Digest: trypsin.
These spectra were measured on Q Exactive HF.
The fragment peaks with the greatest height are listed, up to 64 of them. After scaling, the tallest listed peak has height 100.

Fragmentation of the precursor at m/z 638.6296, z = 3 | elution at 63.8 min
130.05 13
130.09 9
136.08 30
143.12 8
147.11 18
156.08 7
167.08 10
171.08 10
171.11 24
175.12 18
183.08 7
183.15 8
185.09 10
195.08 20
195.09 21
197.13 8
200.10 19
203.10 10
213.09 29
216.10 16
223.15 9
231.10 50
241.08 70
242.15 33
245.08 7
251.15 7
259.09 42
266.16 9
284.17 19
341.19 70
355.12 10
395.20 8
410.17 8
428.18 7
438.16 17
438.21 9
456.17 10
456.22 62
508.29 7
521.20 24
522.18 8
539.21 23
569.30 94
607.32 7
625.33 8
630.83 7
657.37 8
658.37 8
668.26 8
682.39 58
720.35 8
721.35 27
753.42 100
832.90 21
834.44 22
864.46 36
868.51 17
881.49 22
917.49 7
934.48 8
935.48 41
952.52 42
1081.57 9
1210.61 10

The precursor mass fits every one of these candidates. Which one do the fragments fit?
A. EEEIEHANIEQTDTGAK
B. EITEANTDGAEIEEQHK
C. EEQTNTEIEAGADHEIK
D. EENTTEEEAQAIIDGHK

Answer: D
Looking at matched b and y ions, we get 3 for A, 2 for B, 2 for C and 12 for D.

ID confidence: 99%
Peak labels: y1 147.11, y2 284.17, y3 341.19, y4 456.22, y5 569.30, y6 682.39, y7 753.42, y8 881.49, y9 952.52, y10 1081.57, y11 1210.61, b2 259.09, y1-17 130.09, y2-18 266.16, y4-18 438.21, y8-17 864.46, b2-18 241.08, b3-18 355.12, b4-18 456.17, a2 231.10, internal-TT-18 185.09, internal-GH 195.09, internal-AQ 200.10, internal-TT 203.10, internal-NT 216.10